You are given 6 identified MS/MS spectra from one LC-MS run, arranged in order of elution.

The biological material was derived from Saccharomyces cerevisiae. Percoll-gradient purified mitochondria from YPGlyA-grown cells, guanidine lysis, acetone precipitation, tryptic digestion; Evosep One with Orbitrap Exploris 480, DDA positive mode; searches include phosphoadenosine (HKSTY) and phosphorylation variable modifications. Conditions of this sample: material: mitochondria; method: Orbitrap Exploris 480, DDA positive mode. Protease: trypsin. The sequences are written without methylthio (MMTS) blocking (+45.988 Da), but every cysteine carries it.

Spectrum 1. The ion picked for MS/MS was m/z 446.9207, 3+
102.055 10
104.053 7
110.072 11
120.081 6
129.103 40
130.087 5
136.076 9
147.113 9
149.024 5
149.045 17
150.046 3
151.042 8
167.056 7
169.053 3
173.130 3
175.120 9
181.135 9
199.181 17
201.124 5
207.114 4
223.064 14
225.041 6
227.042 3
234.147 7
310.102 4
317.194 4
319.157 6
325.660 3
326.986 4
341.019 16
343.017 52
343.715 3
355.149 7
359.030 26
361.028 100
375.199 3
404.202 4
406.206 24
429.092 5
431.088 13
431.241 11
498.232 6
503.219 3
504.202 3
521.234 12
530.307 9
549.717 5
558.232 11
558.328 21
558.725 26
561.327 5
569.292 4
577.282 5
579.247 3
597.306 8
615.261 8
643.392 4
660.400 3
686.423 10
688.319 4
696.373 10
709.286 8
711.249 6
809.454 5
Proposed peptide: RPEDVVIVAANR
Probability correct: 90%
Identified fragments: 102.055 imm E, 175.120 y1, 431.241 y4, 498.232 b4, 530.307 y5, 597.306 b5, 643.392 y6, 696.373 b6, 809.454 b7

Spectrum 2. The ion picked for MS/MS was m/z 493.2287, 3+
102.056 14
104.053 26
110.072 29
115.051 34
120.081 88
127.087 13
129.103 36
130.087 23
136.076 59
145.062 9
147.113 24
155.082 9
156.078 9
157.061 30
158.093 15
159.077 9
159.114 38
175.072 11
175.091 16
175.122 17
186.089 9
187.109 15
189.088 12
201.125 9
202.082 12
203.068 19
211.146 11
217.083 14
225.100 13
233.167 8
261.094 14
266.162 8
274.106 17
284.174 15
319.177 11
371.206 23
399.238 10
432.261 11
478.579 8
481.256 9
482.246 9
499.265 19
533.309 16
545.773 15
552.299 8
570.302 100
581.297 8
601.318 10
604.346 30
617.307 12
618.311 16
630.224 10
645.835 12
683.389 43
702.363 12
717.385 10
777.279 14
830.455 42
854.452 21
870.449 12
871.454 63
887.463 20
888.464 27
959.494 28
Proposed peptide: GGSDAMEFIAQSHK
Probability correct: 99%
Identified fragments: 102.056 imm E, 104.053 imm M, 110.072 imm H, 115.051 b2, 120.081 imm F, 129.103 y1-18, 130.087 y1-17, 145.062 internal GS, 147.113 y1, 175.072 internal SD-28, 202.082 b3, 203.068 internal SD, 225.100 internal SH, 261.094 internal ME, 266.162 y2-18, 274.106 internal SDA, 284.174 y2, 371.206 y3, 481.256 y4-18, 499.265 y4, 545.773 y9^2+, 570.302 y5, 581.297 y10^2+, 630.224 b7-18, 683.389 y6, 830.455 y7, 959.494 y8

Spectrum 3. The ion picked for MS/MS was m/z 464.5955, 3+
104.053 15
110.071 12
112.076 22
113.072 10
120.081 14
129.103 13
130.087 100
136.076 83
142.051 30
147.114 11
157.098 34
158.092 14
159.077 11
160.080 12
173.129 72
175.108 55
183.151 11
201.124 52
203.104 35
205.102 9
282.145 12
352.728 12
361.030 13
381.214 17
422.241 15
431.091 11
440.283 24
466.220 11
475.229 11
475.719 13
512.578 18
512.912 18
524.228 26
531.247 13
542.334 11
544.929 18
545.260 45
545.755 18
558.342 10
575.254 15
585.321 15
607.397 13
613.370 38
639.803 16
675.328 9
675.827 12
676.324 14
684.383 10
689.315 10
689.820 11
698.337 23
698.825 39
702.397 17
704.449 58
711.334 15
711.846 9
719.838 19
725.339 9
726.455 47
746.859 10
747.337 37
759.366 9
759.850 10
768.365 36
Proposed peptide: MTENVLPPHILK
Probability correct: 90%
Identified fragments: 104.053 imm M, 110.071 imm H, 129.103 y1-18, 130.087 y1-17, 147.114 y1, 205.102 a2, 352.728 y6^2+, 575.254 b5, 607.397 y5, 704.449 y6, 768.365 b7-17

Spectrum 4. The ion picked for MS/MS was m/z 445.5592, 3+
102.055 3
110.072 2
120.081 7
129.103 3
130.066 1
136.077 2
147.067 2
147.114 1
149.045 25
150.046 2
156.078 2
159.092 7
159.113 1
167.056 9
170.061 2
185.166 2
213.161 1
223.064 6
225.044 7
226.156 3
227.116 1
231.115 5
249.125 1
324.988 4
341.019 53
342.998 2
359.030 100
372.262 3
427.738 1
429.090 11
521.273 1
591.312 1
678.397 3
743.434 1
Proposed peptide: EFWEEELPKK
Probability correct: 90%
Identified fragments: 102.055 a1, 120.081 imm F, 129.103 y1-18, 147.114 y1, 159.092 imm W, 249.125 a2, 372.262 y3, 427.738 y7-18^2+, 521.273 y8-17^2+, 743.434 y6

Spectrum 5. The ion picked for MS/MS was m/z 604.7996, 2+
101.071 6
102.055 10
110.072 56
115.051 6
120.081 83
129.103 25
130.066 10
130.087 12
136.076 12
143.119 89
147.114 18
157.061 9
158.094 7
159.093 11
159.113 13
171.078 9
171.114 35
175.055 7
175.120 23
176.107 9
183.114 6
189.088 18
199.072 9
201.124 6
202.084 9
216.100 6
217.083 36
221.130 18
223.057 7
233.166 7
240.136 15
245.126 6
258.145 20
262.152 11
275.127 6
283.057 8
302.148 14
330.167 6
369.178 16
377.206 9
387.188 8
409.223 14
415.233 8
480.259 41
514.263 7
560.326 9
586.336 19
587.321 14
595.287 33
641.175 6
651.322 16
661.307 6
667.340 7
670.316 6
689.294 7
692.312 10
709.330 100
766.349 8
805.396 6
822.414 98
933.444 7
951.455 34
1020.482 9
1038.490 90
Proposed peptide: GLSELNDAFSR
Probability correct: 99%
Identified fragments: 102.055 imm E, 120.081 imm F, 143.119 a2, 158.094 y1-17, 171.114 b2, 175.120 y1, 183.114 internal LS-18, 189.088 internal SE-28, 199.072 internal SE-18, 201.124 internal LS, 217.083 internal SE, 240.136 b3-18, 245.126 y2-17, 258.145 b3, 262.152 y2, 330.167 internal LSE, 369.178 b4-18, 387.188 b4, 409.223 y3, 480.259 y4, 595.287 y5, 709.330 y6, 822.414 y7, 933.444 y8-18, 951.455 y8, 1020.482 y9-18, 1038.490 y9

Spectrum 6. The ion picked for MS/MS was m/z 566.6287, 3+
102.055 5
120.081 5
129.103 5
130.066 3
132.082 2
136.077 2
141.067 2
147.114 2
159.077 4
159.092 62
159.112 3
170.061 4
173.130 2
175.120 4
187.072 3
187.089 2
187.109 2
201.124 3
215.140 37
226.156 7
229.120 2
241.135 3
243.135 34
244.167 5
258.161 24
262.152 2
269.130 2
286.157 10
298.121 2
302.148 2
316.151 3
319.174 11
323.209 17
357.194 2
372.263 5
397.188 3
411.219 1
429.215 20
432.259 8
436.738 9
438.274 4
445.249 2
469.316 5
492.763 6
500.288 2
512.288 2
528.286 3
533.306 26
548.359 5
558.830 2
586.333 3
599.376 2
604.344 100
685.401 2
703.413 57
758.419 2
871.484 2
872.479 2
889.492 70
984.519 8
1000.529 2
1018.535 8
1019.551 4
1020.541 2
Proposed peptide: GELSVEVPDFLHLDK
Probability correct: 90%
Identified fragments: 102.055 imm E, 120.081 imm F, 129.103 y1-18, 147.114 y1, 159.077 a2, 187.072 b2, 492.763 y8^2+, 512.288 y4, 984.519 y8